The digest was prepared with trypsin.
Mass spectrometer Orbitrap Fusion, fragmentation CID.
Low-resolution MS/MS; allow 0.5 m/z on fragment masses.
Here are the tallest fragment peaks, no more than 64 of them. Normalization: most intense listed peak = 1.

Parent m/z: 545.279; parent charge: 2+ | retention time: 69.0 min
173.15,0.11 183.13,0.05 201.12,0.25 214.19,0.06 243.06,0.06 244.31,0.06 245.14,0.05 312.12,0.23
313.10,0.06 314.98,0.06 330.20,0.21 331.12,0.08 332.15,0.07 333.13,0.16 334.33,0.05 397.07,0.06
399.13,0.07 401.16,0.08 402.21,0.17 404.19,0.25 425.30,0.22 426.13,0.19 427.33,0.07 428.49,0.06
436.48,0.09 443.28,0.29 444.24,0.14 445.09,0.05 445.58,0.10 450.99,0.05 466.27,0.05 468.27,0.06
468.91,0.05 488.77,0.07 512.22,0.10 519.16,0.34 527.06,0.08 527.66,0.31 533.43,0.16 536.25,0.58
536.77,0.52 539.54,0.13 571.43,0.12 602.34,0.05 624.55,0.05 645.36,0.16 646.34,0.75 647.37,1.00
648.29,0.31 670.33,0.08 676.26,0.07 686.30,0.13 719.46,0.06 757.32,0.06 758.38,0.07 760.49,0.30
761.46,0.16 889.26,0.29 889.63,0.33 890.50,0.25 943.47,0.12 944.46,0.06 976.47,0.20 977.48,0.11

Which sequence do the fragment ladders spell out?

A neutral mass of 1088.543 Da follows from the precursor at m/z 545.279 with charge 2+.

y-ion ladder, read starting at the C-terminus, from H2O plus a proton (19.018):
y2 333.13: +314.11 = a gap consistent with K/Q + W
y3 404.19: +71.06 = A
y4 519.16: +114.97 = D
y5 647.37: +128.21 = K/Q
y6 760.49: +113.12 = L/I
y7 889.63: +129.14 = E
y8 976.47: +86.84 = S
MH+ - last y ion: 113.08 = L/I

Start at 1.007 (a proton) and follow the b series from the N-terminus:
b2 201.12: +200.11 = a gap consistent with A + E, or L/I + S, or T + V
b3 330.20: +129.08 = E
b4 443.28: +113.08 = L/I
b5 571.43: +128.15 = K/Q
b6 686.30: +114.87 = D
b7 757.32: +71.02 = A
b8 943.47: +186.15 = W
Between the last b ion and the whole peptide (MH+ - H2O): 128.07 = K/Q

It matches LSELQDAWK, which is 1088.550 Da by calculation. These steps cannot tell L from I or K from Q.

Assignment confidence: very strong
Assigned peaks: 173.15 = a2, 183.13 = b2-H2O, 201.12 = b2, 312.12 = b3-H2O, 330.20 = b3, 333.13 = y2, 404.19 = y3, 425.30 = b4-H2O, 443.28 = b4, 445.58 = y7^2, 488.77 = y8^2, 519.16 = y4, 536.25 = precursor-H2O^2, 571.43 = b5, 647.37 = y5, 648.29 = y5+i, 686.30 = b6, 757.32 = b7, 760.49 = y6, 761.46 = y6+i, 889.63 = y7, 943.47 = b8, 944.46 = b8+i, 976.47 = y8, 977.48 = y8+i